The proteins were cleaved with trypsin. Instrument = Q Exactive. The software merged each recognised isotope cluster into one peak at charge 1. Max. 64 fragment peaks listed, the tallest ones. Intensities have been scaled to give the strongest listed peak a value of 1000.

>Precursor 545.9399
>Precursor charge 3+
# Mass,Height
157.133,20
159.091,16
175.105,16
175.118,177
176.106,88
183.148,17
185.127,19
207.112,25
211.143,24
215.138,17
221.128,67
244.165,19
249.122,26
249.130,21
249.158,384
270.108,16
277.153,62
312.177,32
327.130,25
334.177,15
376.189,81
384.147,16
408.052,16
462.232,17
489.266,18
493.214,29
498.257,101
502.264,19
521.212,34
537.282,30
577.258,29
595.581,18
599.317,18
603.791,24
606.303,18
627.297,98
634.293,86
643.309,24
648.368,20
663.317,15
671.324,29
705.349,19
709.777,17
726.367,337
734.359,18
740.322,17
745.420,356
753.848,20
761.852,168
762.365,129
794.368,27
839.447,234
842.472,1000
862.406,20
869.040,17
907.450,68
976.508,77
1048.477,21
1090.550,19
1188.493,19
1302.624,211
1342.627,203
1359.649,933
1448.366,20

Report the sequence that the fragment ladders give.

Given a precursor m/z of 545.9399 and a charge of 3+, the neutral mass equals 1634.798 Da.

y series, C-terminal residue first, counted from water plus a proton (19.018):
y1 175.118: +156.100 = R
y2 312.177: +137.059 = H
y3 498.257: +186.080 = W
y4 627.297: +129.040 = E
y5 726.367: +99.070 = V
y6 839.447: +113.080 = L/I
y7 976.508: +137.061 = H
y8 1090.550: +114.042 = N
y10 1302.624: +212.074 = tentatively D + P, order unknown
y11 1359.649: +57.025 = G
Subtract the last y ion from the whole peptide (MH+): 276.16 = tentatively L/I + Y, order unknown

From the N-terminus, the b series, with one proton (1.007) as its origin:
b2 277.153: +276.146 = tentatively L/I + Y, order unknown
b3 334.177: +57.024 = G

These steps get as far as <276.146>G<212.074>NHLVEWHR, leaving the gaps open. L stands for leucine or isoleucine, which have the same mass.

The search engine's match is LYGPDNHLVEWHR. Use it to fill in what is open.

LY weighs 276.147, for the gap of 276.146.
PD weighs 212.080, for the gap of 212.074.
Its calculated mass is 1634.795 Da, and the precursor gives 1634.798.

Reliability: near certain, 99%
Labelled peaks: 159.091 is immonium W, 175.118 is y1, 249.158 is a2, 270.108 is internal GPD, 277.153 is b2, 312.177 is y2, 327.130 is internal PDN, 334.177 is b3, 384.147 is internal GPDN, 498.257 is y3, 627.297 is y4, 643.309 is y10-NH3²⁺, 671.324 is y11-H2O²⁺, 726.367 is y5, 839.447 is y6, 976.508 is y7, 1090.550 is y8, 1302.624 is y10, 1342.627 is y11-NH3, 1359.649 is y11